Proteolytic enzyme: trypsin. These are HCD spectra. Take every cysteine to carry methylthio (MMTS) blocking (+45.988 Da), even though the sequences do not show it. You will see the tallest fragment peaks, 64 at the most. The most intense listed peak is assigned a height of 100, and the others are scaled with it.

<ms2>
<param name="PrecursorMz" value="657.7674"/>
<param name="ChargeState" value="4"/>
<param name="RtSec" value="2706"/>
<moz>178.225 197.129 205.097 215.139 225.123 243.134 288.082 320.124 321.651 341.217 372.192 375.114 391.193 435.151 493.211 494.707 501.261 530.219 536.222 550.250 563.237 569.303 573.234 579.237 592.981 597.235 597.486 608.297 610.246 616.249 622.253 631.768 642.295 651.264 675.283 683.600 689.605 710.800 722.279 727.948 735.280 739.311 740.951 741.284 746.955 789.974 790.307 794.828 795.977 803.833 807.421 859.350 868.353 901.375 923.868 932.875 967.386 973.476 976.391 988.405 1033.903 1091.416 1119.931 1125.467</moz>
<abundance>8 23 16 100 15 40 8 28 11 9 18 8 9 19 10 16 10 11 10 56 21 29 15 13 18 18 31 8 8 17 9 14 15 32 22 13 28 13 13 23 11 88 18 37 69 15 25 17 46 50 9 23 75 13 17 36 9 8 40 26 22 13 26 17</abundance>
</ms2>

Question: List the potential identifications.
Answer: ELFGDDSEEEGASHHSGSDNHSER
Certainty: 0.99

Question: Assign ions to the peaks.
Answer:
internal FG 205.097
a2 215.139
b2-H2O 225.123
b2 243.134
internal GDD 288.082
internal FGD 320.124
y5++ 321.651
b3-H2O 372.192
internal GDDS 375.114
y3 391.193
internal FGDD 435.151
y14+++ 493.211
y9++ 494.707
y15+++ 536.222
y10++ 563.237
y16+++ 579.237
y22++++ 597.235
y22++++ isotope 597.486
y17+++ 622.253
y11++ 631.768
y5 642.295
y18+++ 651.264
y12++ 675.283
y19+++ 689.605
y13++ 710.800
y20+++ 727.948
y14++ 739.311
y21+++ 746.955
y15-H2O++ 794.828
y22+++ 795.977
y15++ 803.833
y16-H2O++ 859.350
y16++ 868.353
y8 901.375
y17-H2O++ 923.868
y17++ 932.875
y18-H2O++ 967.386
y18++ 976.391
y9 988.405
y19++ 1033.903
y20++ 1091.416
y21++ 1119.931
y10 1125.467